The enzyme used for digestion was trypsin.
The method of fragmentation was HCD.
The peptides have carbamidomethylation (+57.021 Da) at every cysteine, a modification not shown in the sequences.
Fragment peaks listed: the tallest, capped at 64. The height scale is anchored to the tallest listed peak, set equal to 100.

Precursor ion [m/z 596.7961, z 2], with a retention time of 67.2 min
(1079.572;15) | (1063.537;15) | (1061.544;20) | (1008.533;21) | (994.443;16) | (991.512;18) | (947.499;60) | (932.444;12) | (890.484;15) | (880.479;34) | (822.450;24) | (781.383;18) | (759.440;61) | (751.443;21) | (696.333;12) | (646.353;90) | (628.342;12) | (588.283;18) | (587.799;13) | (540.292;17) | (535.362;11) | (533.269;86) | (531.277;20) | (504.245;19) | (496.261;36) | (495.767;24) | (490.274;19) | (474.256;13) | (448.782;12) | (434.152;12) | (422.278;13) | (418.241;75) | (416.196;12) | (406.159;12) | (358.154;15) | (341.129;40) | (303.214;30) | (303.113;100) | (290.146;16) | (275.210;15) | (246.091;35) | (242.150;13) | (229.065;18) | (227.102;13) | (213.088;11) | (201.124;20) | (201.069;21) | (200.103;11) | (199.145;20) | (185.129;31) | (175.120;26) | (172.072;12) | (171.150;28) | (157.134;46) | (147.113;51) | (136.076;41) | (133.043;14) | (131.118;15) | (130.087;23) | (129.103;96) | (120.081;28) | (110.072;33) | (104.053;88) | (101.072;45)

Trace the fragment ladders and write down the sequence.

For precursor m/z 596.7961 and charge 2+: neutral mass 1191.578 Da.

y-ion ladder, read starting at the C-terminus, from H2O plus a proton (19.018):
y1 147.113: +128.095 = K
y2 303.214: +156.101 = R
y3 418.241: +115.027 = D
y4 533.269: +115.028 = maybe D
y5 646.353: +113.084 = L/I
y6 759.440: +113.087 = L/I
y7 890.484: +131.044 = M
y8 947.499: +57.015 = G
y9 1061.544: +114.045 = N
Subtracting the last y ion from MH+: 131.04 = M

b ions: N-terminus first, starting mass one proton (1.007):
b2 246.091: +245.084 = a gap that may be M + N (this step gives no order)
b3 303.113: +57.022 = G
b4 434.152: +131.039 = M

Reading, N- to C-terminus: MNGMLL[gap 115.028]DRK (unresolved stretches are given as masses). Leu and Ile weigh the same, so both are written L.

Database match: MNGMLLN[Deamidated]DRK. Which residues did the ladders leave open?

- N[Deamidated]: calculated 115.027, observed 115.028
Peptide mass: 1191.574 Da (calculated).

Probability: 99%
Ion assignments: 303.113 = b3; 129.103 = y1-18; 646.353 = y5; 104.053 = M immonium; 533.269 = y4; 418.241 = y3; 759.440 = y6; 947.499 = y8; 147.113 = y1; 246.091 = b2; 303.214 = y2; 130.087 = y1-17; 531.277 = y9^2; 1061.544 = y9; 588.283 = parent-17^2; 229.065 = b2-17; 890.484 = y7; 474.256 = y8^2; 628.342 = y5-18; 172.072 = int. NG; 406.159 = a4; 434.152 = b4; 416.196 = int. NGML